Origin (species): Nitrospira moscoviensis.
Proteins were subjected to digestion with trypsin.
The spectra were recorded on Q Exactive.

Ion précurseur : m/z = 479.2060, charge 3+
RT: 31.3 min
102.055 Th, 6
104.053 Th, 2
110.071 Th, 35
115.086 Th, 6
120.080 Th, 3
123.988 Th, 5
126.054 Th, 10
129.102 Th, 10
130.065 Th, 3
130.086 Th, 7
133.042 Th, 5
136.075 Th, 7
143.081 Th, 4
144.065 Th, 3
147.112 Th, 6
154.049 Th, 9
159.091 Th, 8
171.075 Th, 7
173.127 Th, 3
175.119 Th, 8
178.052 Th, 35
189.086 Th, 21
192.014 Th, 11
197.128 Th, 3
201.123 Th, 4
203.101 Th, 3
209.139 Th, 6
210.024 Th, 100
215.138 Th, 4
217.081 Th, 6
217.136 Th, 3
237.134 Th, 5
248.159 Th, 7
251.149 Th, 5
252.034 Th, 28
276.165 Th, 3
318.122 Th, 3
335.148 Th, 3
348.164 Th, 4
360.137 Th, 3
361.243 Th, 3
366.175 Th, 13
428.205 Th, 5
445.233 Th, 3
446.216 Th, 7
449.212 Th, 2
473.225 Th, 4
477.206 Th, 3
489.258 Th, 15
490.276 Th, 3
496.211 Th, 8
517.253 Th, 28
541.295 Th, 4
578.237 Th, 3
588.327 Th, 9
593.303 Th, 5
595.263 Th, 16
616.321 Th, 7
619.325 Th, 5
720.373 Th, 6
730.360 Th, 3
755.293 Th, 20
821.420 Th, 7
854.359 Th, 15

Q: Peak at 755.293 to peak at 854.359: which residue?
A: A gap of 99.066 fits valine (V), residue mass 99.068.

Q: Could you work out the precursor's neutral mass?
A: Subtract 1.00728 from the m/z and multiply the result by 3: 1434.596 Da.

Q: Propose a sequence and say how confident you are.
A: SEDLHVC(+57.02)PYC(+57.02)R (99%)

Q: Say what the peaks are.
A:
* 102.055 = Imm-E
* 110.071 = Imm-H
* 133.042 = Imm-C(cam)
* 136.075 = Imm-Y
* 175.119 = y(1)
* 189.086 = a(2)
* 217.081 = b(2)
* 318.122 = y(2)-NH3
* 335.148 = y(2)
* 366.175 = internal DLH
* 496.211 = y(7)++
* 578.237 = y(4)-NH3
* 595.263 = y(4)
* 755.293 = y(5)
* 854.359 = y(6)
Looks chimeric with: RGMTAVTTEELTK (3+, m/z 479.58): y(1) 147.112, y(2) 248.159, y(3) 361.243, b(4) 446.216, b(5) 517.253, b(6) 616.321, y(5) 619.325, y(6) 720.373, y(7) 821.420